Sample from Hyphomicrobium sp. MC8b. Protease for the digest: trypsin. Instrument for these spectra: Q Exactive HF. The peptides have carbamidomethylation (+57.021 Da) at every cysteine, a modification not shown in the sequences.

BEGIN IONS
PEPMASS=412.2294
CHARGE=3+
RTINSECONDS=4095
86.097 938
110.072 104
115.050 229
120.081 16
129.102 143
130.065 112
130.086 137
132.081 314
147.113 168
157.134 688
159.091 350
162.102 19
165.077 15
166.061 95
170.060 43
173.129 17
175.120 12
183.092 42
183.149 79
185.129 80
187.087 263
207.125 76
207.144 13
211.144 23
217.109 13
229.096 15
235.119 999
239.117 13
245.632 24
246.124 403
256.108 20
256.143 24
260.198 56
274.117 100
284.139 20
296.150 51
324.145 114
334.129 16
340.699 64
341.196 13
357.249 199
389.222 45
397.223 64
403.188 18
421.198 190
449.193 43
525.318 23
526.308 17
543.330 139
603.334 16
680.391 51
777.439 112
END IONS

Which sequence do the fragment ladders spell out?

Charge 3+ and m/z 412.2294 put the neutral mass of the precursor at 1233.666 Da.

We read the y series from the C-terminus, starting from water plus a proton (19.018):
y1 147.113: +128.095 = K
y2 260.198: +113.085 = L/I
y3 357.249: +97.051 = P
y4 543.330: +186.081 = W
y5 680.391: +137.061 = H
y6 777.439: +97.048 = P
From the last y ion to the whole peptide (MH+): 457.23 = a gap, not read here

What the steps support is [gap 457.23]PHWPLK; they leave the rest open. L stands for leucine or isoleucine, which have the same mass.

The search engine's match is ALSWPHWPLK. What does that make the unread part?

Gap 457.23 -> ALSW (457.233)
Peptide mass: 1233.666 Da (calculated).

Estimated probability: 99%
Annotation: imm L/I 86.097, imm H 110.072, y(1)-H2O 129.102, y(1)-NH3 130.086, y(1) 147.113, a(2) 157.134, imm W 159.091, PL-CO internal 183.149, b(2) 185.129, PH-CO internal 207.125, PL internal 211.144, PH internal 235.119, SW-CO internal 246.124, SW-H2O internal 256.108, WP-CO internal 256.143, y(2) 260.198, SW internal 274.117, WP internal 284.139, HW-CO internal 296.150, HW internal 324.145, y(5)++ 340.699, y(3) 357.249, y(6)++ 389.222, WPL internal 397.223, WPH internal 421.198, y(4)-H2O 525.318, y(4)-NH3 526.308, y(4) 543.330, y(5) 680.391, y(6) 777.439